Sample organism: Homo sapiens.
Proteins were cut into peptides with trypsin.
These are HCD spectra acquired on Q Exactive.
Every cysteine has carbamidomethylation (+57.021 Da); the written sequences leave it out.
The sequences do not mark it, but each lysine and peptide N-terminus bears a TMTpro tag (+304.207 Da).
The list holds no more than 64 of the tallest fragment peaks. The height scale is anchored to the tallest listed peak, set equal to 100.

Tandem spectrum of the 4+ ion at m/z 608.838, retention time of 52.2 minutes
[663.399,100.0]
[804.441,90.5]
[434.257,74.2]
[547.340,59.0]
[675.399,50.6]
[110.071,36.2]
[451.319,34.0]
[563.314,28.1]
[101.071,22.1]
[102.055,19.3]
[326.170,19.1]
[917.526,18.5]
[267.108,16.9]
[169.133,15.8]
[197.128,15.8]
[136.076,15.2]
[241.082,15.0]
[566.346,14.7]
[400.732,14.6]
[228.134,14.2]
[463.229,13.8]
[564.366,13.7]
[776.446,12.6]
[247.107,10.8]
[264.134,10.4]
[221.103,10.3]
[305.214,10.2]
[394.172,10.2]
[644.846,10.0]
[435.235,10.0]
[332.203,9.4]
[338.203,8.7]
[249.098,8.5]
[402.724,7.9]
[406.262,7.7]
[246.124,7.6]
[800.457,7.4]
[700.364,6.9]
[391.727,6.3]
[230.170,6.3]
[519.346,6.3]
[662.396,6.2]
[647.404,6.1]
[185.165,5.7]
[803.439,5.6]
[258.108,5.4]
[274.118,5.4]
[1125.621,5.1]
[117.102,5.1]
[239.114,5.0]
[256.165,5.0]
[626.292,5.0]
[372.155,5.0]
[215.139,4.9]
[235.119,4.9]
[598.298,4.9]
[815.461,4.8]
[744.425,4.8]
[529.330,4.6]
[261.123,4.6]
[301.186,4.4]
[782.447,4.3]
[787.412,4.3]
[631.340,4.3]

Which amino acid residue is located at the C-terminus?
It is lysine (K).

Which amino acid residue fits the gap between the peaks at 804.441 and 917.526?
The gap is 113.085, which matches leucine or isoleucine (L/I), residue mass 113.084.

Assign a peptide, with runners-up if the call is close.
ELQELVQYPVEHPDK - very high

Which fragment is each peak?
{"101.071": "immonium Q", "102.055": "immonium E", "110.071": "immonium H", "136.076": "immonium Y", "169.133": "int(PV-28)", "197.128": "int(PV)", "228.134": "int(VQ)", "235.119": "int(HP)", "239.114": "int(EH-28)", "249.098": "int(EH-18)", "258.108": "int(QE)", "261.123": "int(YP)", "267.108": "int(EH)", "305.214": "tag ion", "326.170": "int(PVE)", "332.203": "y3^2", "391.727": "y4-18^2", "400.732": "y4^2", "406.262": "a1", "434.257": "b1", "451.319": "y1", "463.229": "int(PVEH)", "519.346": "a2", "529.330": "b2-18", "547.340": "b2", "563.314": "y7^2", "566.346": "y2", "644.846": "y8^2", "647.404": "a3", "663.399": "y3", "675.399": "b3", "700.364": "y9-17^2", "776.446": "a4", "782.447": "y4-18", "787.412": "b4-17", "800.457": "y4", "804.441": "b4", "917.526": "b5", "1125.621": "y7"}

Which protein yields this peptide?
Transitional endoplasmic reticulum ATPase (VCP, P55072), residues 488 to 502.